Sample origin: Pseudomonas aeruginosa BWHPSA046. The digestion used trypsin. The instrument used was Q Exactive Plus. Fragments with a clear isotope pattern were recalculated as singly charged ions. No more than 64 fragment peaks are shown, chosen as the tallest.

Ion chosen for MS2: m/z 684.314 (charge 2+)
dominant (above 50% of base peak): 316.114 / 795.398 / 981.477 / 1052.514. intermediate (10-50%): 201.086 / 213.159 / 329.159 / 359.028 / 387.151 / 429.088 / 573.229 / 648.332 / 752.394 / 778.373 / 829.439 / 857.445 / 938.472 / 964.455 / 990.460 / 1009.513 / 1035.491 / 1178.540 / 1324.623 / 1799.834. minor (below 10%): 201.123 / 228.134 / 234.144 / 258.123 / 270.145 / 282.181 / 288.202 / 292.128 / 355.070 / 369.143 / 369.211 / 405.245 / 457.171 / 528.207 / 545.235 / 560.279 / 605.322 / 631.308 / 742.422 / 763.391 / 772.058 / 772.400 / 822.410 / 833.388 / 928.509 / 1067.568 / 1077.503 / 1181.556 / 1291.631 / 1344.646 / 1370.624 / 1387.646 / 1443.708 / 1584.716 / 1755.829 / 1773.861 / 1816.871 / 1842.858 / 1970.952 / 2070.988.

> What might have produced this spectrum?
{"DAEAWFNEK[+43.0058]SK": "highly likely, 90%"}

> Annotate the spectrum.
{"201.086": "int AE", "234.144": "y2", "258.123": "int AW", "316.114": "b3", "369.143": "b4-H2O", "387.151": "b4", "405.245": "y3", "545.235": "a5", "573.229": "b5", "631.308": "y5-NH3", "648.332": "y5", "778.373": "y6-NH3", "795.398": "y6", "964.455": "y7-NH3", "981.477": "y7", "1035.491": "y8-NH3", "1052.514": "y8", "1181.556": "y9"}

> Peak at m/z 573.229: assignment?
At m/z 573.229: b5, corresponding to the first 5 residues (DAEAW), charge 1+.

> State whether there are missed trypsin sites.
Zero.